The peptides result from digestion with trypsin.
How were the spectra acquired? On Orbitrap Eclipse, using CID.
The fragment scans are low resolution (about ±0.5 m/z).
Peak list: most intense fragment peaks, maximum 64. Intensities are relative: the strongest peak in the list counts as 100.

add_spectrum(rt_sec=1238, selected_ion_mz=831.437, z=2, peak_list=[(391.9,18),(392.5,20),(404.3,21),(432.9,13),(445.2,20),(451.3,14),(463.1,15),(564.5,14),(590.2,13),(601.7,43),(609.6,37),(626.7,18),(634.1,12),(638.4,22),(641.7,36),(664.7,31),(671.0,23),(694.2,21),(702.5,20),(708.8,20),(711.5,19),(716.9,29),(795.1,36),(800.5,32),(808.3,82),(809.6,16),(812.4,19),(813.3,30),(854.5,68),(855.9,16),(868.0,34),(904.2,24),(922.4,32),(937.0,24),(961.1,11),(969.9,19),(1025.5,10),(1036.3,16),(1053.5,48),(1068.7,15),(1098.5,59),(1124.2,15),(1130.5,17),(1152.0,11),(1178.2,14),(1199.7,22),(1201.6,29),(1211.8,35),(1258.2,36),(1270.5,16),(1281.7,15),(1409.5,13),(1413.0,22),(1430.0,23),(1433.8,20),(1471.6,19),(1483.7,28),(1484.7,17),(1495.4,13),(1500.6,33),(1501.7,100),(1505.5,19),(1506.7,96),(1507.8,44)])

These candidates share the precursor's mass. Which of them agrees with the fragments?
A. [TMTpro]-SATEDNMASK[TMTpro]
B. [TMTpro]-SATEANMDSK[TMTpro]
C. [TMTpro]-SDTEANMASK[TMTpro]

A fits best.

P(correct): 99%
Fragment matches: 451.3: y(1); 609.6: y(3); 854.5: y(5); 1098.5: y(7); 1199.7: y(8); 1270.5: y(9); 463.1: b(2); 564.5: b(3); 808.3: b(5); 922.4: b(6); 1053.5: b(7); 1211.8: b(9); 445.2: b(2)-18; 1036.3: b(7)-17